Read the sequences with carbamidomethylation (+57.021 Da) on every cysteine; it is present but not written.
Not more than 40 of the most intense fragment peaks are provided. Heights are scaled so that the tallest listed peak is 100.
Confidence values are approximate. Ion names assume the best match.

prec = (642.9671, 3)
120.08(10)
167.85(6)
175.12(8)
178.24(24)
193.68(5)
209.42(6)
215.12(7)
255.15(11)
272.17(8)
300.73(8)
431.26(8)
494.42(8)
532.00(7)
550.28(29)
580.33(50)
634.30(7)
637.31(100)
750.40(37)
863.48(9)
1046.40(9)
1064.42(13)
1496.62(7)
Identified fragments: [(175.12, "y1"), (272.17, "y2"), (550.28, "y4"), (637.31, "y5"), (750.40, "y6"), (863.48, "y7"), (1064.42, "b11"), (255.15, "y2-NH3"), (1046.40, "b11-H2O"), (120.08, "imm. F")]
Top candidate: ASGDQSSNTSELLSFMPR
Est. probability: 0.90
Alternatives: -
Mods: none
Formula: C79H127N23O31S
Calculated monoisotopic mass: 1925.8789 Da
Share of listed intensity explained: 62%
Bond coverage: 6 of 17
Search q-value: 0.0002
From protein: Phosphatidylinositol 4-phosphate 3-kinase C2 domain-containing subunit alpha isoform X1 (LOC113507614, A0A7E5X1F8)
Position in protein: 1510-1527
Species: Trichoplusia ni
Precursor neutral mass: 1925.879 Da
Order taken from the database: A1-E11, F15-M16

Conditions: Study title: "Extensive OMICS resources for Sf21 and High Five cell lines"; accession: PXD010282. Organisms in this study: Spodoptera frugiperda and Trichoplusia ni. The sample: strain: High Five; material: cells; extract: tryptic peptides, high pH reversed-phase prefractionated; method: MaxQuant Andromeda peak list, HCD FTMS. Peptides were produced with trypsin as the protease. These are deconvoluted peaks, so an ion of higher charge, the precursor included, can appear at its 1+ m/z.